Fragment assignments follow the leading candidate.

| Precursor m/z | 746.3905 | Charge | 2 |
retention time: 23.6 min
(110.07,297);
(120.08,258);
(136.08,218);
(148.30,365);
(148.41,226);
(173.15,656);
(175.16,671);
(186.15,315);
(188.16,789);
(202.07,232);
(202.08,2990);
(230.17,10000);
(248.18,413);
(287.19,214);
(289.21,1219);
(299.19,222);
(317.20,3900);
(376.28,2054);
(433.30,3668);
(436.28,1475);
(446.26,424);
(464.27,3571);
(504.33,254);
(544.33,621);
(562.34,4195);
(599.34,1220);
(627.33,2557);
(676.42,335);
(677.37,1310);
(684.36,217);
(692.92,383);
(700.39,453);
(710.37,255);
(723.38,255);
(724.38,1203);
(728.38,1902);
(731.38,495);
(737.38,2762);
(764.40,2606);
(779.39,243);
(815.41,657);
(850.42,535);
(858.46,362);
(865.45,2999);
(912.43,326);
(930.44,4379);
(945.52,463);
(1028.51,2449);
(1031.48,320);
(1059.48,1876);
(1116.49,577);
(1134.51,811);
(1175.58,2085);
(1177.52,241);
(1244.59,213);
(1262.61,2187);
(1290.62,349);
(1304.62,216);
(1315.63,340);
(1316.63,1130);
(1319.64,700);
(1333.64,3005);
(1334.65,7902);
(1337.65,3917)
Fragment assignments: 376.28 [y1]; 433.30 [y2]; 562.34 [y3]; 677.37 [y4]; 764.40 [y5]; 865.45 [y6]; 1028.51 [y7]; 1175.58 [y8]; 317.20 [b1]; 464.27 [b2]; 627.33 [b3]; 728.38 [b4]; 815.41 [b5]; 930.44 [b6]; 1059.48 [b7]; 544.33 [y3-18]; 446.26 [b2-18]; 710.37 [b4-18]; 912.43 [b6-18]; 289.21 [a1]; 436.28 [a2]; 599.34 [a3]; 700.39 [a4]; 1031.48 [a7]; 737.38 [prec-18(2+)]; 120.08 [imm. F]; 136.08 [imm. Y]; 230.17 [intact tag]
Best candidate: [+229.1629]-SFYTSDEGK[+229.1629]
P(correct): 99%
Formula: C61[13C]8H104N12[15N]2O22 | Error: +0.4 ppm | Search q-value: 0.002 | From protein: Crp/Fnr family transcriptional regulator (EU348_03310, A0A411DIR4) | Residues: 55-63 | Precursor neutral mass: 1490.766 Da

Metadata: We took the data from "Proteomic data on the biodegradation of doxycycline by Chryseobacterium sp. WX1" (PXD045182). organism=Chryseobacterium sp. P567. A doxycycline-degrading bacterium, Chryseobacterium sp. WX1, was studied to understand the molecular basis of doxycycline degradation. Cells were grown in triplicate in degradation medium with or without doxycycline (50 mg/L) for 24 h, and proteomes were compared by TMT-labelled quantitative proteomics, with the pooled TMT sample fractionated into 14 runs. Sample details: strain: WX1; material: cells; time: 24 h; medium: doxycycline degradation medium. Enzymatic digestion was performed using trypsin. MS/MS on Orbitrap Exploris 480, fragmentation by HCD.